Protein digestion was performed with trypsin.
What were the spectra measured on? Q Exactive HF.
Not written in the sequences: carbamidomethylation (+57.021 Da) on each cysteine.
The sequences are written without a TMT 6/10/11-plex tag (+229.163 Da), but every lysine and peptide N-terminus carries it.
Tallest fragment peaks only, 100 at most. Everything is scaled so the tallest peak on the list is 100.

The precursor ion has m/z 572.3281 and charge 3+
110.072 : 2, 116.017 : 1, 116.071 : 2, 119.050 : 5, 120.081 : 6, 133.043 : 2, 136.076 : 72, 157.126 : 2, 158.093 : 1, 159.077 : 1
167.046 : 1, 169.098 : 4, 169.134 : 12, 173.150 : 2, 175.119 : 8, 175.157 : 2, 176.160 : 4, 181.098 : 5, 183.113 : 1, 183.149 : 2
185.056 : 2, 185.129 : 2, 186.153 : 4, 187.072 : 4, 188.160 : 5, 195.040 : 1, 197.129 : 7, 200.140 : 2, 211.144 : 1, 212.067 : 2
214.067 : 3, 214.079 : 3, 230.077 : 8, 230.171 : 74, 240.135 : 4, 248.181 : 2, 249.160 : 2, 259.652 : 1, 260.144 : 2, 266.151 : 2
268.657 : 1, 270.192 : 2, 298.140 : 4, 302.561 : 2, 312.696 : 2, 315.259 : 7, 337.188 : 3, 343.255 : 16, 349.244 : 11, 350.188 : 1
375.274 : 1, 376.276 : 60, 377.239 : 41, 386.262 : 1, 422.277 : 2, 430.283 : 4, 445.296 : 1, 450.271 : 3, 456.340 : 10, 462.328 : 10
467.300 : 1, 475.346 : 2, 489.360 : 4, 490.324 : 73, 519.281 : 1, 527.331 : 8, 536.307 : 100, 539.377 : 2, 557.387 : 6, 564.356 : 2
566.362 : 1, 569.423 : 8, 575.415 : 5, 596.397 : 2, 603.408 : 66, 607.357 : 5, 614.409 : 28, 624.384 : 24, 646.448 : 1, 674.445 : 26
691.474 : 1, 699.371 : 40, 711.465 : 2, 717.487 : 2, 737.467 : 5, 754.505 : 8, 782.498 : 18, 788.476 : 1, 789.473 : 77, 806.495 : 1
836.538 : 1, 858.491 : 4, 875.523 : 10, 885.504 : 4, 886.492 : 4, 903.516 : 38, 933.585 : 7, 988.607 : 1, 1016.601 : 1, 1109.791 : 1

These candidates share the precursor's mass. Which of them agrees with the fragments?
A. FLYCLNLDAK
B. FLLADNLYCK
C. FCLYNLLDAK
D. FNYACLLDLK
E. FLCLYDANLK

B. The number of matched b and y ions is 4 for A, 12 for B, 2 for C, 3 for D and 7 for E.

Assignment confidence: secure, 99%
Peak identities: 120.081 = Imm-F, 133.043 = Imm-C(cam), 136.076 = Imm-Y, 159.077 = internal AD-CO, 185.129 = internal LA, 187.072 = internal AD, 230.077 = internal DN, 230.171 = intact tag, 260.144 = y2-NH3++, 268.657 = y2++, 349.244 = a1, 350.188 = y3++, 376.276 = y1, 377.239 = b1, 462.328 = a2, 490.324 = b2, 519.281 = y2-NH3, 536.307 = y2, 575.415 = a3, 603.408 = b3, 646.448 = a4, 674.445 = b4, 699.371 = y3, 789.473 = b5, 875.523 = a6, 885.504 = b6-H2O, 886.492 = b6-NH3, 903.516 = b6, 988.607 = a7, 1016.601 = b7
Probably co-isolated: IITGPAPVLPPAALR, charge 3, m/z 572.37; its peaks: 175.119 = y1, 456.340 = b2, 527.331 = y5, 557.387 = b3, 614.409 = b4, 624.384 = y6, 711.465 = b5, 737.467 = y7, 782.498 = b6, 836.538 = y8, 933.585 = y9